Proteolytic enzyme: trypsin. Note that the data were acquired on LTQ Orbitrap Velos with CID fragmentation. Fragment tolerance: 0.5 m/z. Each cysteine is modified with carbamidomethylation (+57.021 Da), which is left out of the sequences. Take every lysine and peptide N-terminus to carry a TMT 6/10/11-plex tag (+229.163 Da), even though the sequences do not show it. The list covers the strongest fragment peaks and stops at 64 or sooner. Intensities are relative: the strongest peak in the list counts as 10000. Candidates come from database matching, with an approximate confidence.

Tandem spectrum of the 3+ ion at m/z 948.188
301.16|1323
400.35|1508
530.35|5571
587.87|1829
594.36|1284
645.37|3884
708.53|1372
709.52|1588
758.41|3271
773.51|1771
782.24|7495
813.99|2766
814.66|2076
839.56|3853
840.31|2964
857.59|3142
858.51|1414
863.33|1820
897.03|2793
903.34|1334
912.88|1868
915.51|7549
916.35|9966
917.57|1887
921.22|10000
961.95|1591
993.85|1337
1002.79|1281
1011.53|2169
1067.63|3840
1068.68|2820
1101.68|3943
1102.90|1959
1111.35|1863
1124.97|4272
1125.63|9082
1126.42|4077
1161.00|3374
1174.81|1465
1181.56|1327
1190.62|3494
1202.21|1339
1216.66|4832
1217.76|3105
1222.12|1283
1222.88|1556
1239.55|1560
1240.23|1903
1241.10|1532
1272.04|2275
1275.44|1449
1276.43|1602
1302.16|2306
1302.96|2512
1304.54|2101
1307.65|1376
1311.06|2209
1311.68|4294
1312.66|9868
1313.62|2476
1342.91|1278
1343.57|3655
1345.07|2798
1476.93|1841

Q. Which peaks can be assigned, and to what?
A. b1 301.16 | b2 400.35 | a4 530.35 | y3 594.36 | b5 645.37 | y4 709.52 | b6 758.41 | y10(2+) 813.99 | b7-H2O 839.56 | b7 857.59 | b7 iso1 858.51 | y13(2+) 993.85 | b16(2+) 1067.63 | b9 1101.68 | b17(2+) 1124.97 | b18(2+) 1161.00 | b10 1216.66 | b10 iso1 1217.76 | y18(2+) 1222.12 | y19(2+) 1272.04 | b12 1476.93

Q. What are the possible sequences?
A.
1) AVGTSLVEDDFIQTAKDAM[Oxidation]K | very high, 99%